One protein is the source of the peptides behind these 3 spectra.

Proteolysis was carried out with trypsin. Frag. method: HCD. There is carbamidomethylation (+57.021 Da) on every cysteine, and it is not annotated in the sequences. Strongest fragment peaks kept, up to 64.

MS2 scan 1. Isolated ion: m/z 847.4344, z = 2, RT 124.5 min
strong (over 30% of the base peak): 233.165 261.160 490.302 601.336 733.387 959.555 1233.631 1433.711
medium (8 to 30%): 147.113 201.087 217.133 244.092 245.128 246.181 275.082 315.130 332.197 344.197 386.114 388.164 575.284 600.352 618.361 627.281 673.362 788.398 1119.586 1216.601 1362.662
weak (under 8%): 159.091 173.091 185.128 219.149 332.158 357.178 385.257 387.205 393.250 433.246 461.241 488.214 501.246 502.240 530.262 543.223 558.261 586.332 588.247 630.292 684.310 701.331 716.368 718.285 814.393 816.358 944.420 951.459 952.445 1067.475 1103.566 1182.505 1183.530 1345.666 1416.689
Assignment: FLAENCLLDQPFVK
How sure: 0.99
Annotated peaks: 147.113 y1, 173.091 internal AE-CO, 185.128 internal LA, 201.087 internal AE, 217.133 internal PF-CO, 233.165 a2, 244.092 internal EN, 245.128 internal PF, 246.181 y2, 261.160 b2, 275.082 internal NC, 315.130 internal AEN, 332.197 b3, 344.197 internal PFV, 357.178 internal LDQ, 387.205 internal CLL, 388.164 internal NCL, 393.250 y3, 433.246 a4, 461.241 b4, 488.214 internal DQPF, 490.302 y4, 501.246 internal NCLL, 558.261 b5-NH3, 575.284 b5, 601.336 y5-NH3, 618.361 y5, 716.368 y6-NH3, 718.285 b6-NH3, 733.387 y6, 959.555 y8, 1119.586 y9, 1216.601 y10-NH3, 1233.631 y10, 1362.662 y11, 1416.689 y12-NH3, 1433.711 y12

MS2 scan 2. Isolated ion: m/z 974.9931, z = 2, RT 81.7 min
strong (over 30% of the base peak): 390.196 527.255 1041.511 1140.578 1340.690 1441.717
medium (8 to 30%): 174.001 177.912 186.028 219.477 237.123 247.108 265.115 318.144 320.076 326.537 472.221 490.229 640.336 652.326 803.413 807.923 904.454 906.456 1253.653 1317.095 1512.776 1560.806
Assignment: YTATATSLVHTYLHGEGK
How sure: 0.99
Annotated peaks: 237.123 a2, 247.108 b2-H2O, 265.115 b2, 318.144 b3-H2O, 390.196 y4, 490.229 b5-H2O, 527.255 y5, 640.336 y6, 803.413 y7, 904.454 y8, 1041.511 y9, 1140.578 y10, 1253.653 y11, 1340.690 y12, 1441.717 y13, 1512.776 y14

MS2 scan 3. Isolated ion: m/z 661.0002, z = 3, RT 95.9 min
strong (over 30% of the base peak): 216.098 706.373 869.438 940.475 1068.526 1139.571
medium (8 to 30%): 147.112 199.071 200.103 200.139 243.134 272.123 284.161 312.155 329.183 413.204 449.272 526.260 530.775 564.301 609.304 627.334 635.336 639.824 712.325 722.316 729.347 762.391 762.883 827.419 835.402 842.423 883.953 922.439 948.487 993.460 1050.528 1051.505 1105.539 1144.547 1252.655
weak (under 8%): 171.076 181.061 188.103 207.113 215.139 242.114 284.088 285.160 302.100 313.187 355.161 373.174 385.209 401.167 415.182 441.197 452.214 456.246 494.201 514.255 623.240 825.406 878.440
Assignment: TNLEGDVLAQAYAADSSKK
How sure: 0.99
Annotated peaks: 147.112 y1, 188.103 a2, 199.071 b2-NH3, 200.103 internal AQ, 215.139 internal LE-CO, 216.098 b2, 243.134 internal LE, 272.123 internal GDV, 284.088 internal EGD-H2O, 302.100 internal EGD, 312.155 b3-NH3, 313.187 internal LAQ, 329.183 b3, 385.209 internal GDVL, 401.167 internal EGDV, 415.182 internal LEGD, 441.197 b4-NH3, 449.272 y4, 526.260 y10-NH3^2+, 564.301 y5, 635.336 y6, 706.373 y7, 729.347 b7, 762.391 y15^2+, 825.406 b8-NH3, 842.423 b8, 869.438 y8, 940.475 y9, 1050.528 y10-H2O, 1051.505 y10-NH3, 1068.526 y10, 1139.571 y11, 1252.655 y12

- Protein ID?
  Elongation factor Ts (tsf, P61331, Bdellovibrio bacteriovorus).

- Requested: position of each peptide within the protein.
  TNLEGDVLAQAYAADSSKK (102-120), YTATATSLVHTYLHGEGK (144-161), FLAENCLLDQPFVK (242-255).

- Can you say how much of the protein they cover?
  51 of 308 residues; coverage 17%.